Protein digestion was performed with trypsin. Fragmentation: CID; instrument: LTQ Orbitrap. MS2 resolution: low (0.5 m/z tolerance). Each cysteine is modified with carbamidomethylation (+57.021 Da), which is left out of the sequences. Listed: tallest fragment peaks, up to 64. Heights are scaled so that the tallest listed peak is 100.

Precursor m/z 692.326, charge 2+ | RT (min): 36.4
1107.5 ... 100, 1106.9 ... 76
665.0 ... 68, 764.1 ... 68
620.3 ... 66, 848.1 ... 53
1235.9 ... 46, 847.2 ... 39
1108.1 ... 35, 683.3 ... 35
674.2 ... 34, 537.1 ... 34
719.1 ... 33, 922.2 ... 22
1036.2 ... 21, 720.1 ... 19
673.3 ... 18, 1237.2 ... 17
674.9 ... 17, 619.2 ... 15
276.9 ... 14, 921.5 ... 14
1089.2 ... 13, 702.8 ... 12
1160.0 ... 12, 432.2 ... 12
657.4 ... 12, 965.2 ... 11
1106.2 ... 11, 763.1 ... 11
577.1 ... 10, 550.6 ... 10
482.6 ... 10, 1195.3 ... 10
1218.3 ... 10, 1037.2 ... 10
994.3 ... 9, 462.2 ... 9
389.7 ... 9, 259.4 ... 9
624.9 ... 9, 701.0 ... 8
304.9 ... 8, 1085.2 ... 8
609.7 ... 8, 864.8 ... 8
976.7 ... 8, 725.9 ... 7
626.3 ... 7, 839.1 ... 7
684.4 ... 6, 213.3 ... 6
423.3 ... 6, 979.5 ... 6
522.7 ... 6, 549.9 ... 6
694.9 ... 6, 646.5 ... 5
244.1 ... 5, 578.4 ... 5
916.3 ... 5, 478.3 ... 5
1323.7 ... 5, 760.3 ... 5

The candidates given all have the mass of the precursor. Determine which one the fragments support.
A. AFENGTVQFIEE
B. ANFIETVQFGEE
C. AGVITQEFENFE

A
Number of matched b and y ions: 13 for A, 3 for B and 1 for C.

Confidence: 99%
Annotation:
1107.5	b10
665.0	y5
764.1	y6
620.3	b6
847.2	b8
683.3	p-18^2+
537.1	y4
719.1	b7
922.2	y8
1036.2	y9
720.1	b7 isotope
276.9	y2
1089.2	b10-18
1218.3	b11-18
1037.2	y9 isotope
994.3	b9
462.2	b4
389.7	y3
701.0	b7-18